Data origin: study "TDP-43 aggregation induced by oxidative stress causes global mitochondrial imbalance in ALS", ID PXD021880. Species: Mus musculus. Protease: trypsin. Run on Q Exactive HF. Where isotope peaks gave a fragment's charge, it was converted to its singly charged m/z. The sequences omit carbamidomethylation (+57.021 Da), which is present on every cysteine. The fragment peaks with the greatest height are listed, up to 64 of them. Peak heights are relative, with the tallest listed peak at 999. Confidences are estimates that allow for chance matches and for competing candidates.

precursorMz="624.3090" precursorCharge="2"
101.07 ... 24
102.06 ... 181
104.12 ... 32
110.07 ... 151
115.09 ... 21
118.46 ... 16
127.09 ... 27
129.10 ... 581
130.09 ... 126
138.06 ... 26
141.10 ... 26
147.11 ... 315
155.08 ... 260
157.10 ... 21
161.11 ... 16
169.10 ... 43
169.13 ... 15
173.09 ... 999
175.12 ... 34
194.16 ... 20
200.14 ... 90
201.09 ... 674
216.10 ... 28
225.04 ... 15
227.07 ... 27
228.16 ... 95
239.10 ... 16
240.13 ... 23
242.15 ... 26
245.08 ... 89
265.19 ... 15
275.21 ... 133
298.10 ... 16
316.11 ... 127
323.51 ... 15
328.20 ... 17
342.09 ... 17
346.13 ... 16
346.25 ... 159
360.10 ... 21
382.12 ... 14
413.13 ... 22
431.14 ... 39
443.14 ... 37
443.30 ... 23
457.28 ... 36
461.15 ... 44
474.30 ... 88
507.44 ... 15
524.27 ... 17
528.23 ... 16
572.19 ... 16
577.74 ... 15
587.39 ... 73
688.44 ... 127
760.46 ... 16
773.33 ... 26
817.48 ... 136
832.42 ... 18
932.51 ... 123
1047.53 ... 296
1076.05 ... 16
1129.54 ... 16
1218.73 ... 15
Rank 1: AEDDETLQAKK, confident
Mods: none; Molecular formula: C51H86N14O22; Share of listed intensity explained: 80%; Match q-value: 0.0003; Protein match: Treacle protein (Tcof1, O08784); Residues: 65-75; Protein's organism: Mus musculus; Measured neutral mass: 1246.603 Da; Residues whose order the peaks leave open: A1-E2
Peak assignments:
a2	173.09
b2	201.09
y1-H2O	129.10
y1	147.11
y9	1047.53
E immonium	102.06
y3	346.25
y7	817.48
y2	275.21
y6	688.44
b3	316.11
y1-NH3	130.09
y8	932.51
internal AK	200.14
internal ED	245.08
y4	474.30
y5	587.39
internal DDET	461.15
b4	431.14
y4-NH3	457.28
internal ED-H2O	227.07
internal LQ	242.15
Q immonium	101.07
b4-H2O	413.13
internal EDD	360.10
internal QAK	328.20
y9^2+	524.27
internal EDD-H2O	342.09
b3-H2O	298.10
internal DET	346.13